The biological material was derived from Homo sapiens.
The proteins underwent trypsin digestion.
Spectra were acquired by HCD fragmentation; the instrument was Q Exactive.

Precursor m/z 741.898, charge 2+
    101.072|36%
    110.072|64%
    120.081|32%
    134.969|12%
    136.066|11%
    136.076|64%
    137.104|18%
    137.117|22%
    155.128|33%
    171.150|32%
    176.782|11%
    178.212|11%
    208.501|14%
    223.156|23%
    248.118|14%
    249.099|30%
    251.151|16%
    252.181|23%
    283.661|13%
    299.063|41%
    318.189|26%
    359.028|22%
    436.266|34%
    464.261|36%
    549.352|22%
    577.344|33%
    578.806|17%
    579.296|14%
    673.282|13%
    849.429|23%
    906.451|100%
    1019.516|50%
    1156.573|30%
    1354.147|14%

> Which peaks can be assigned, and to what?
155.128 y1, 318.189 y2, 849.429 y7, 906.451 y8, 1019.516 y9, 1156.573 y10, 578.806 y10(2+), 464.261 b4, 577.344 b5, 137.117 y1-H2O, 171.150 a2, 436.266 a4, 549.352 a5, 223.156 int(HL-CO), 251.151 int(HL), 101.072 imm. Q, 110.072 imm. H, 120.081 imm. F, 136.076 imm. Y

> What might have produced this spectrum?
VVQHLGPATDFYK(+8)
Estimated probability: 0.99
Other candidates: none